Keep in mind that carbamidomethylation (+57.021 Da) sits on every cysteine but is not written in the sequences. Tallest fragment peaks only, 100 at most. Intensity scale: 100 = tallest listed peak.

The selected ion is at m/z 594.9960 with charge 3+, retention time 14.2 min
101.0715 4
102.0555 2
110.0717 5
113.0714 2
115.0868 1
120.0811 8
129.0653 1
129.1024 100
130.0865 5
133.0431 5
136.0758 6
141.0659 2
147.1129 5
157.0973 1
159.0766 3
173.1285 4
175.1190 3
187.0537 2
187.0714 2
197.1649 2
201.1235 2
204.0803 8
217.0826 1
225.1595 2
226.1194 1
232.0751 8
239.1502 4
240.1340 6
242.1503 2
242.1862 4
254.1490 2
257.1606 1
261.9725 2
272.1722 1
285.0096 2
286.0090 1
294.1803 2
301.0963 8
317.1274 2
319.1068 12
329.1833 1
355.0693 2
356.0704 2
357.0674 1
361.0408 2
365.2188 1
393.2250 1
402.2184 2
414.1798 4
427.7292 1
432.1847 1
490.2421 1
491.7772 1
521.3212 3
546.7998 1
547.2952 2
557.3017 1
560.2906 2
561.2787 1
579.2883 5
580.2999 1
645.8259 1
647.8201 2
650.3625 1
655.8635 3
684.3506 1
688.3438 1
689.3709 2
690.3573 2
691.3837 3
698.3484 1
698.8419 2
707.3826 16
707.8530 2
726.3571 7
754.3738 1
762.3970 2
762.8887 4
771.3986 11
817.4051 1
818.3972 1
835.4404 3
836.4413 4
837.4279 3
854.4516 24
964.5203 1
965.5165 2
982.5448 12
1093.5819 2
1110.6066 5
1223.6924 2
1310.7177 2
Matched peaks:
147.11 → y1 +K
294.18 → y2 +F
365.22 → y3 +A
521.32 → y4 +R
650.36 → y5 +E
707.38 → y6 +G
854.45 → y7 +F
427.73 → y7²⁺
982.54 → y8 +K
491.78 → y8²⁺
1110.61 → y9 +Q
1223.69 → y10 +L
1310.72 → y11 +S
655.86 → y11²⁺
691.38 → y12²⁺ +A
771.40 → y13²⁺ +C
835.44 → y14²⁺ +K
557.30 → y14³⁺
242.19 → b2 +LK
402.22 → b3 +C
560.29 → b5 +AS
129.10 → y1-H2O
130.09 → y1-NH3
689.37 → y6-H2O
690.36 → y6-NH3
836.44 → y7-H2O
837.43 → y7-NH3
965.52 → y8-NH3
1093.58 → y9-NH3
546.80 → y9-H2O²⁺
547.30 → y9-NH3²⁺
762.40 → y13-H2O²⁺
762.89 → y13-NH3²⁺
225.16 → b2-NH3
301.10 → internal CAS-H2O
319.11 → internal CAS
329.18 → internal SLQ
490.24 → internal FGER
101.07 → imm(Q)
102.06 → imm(E)
120.08 → imm(F)
133.04 → imm(C(cam))
Suggested sequence: LKCASLQKFGERAFK [confident, 99%]
Modified residues: only the fixed ones
Cleavages seen: 14 of 14
Neutral mass: 1781.966 Da
Residues whose order the peaks leave open: none

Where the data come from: organism=Homo sapiens. The study maps proteome changes in primary human peripheral blood mononuclear cells after inflammatory stimulation and after additional dexamethasone treatment. This dataset holds the secreted proteins (culture supernatant) of stimulated, dexamethasone-treated cells from three donors, each measured twice. Recorded for this sample: material: PBMC culture supernatant; treatment: inflammatory stimulation plus dexamethasone; method: Q Exactive LC-MS/MS. Proteolysis: trypsin. MS2 fragmentation method: HCD.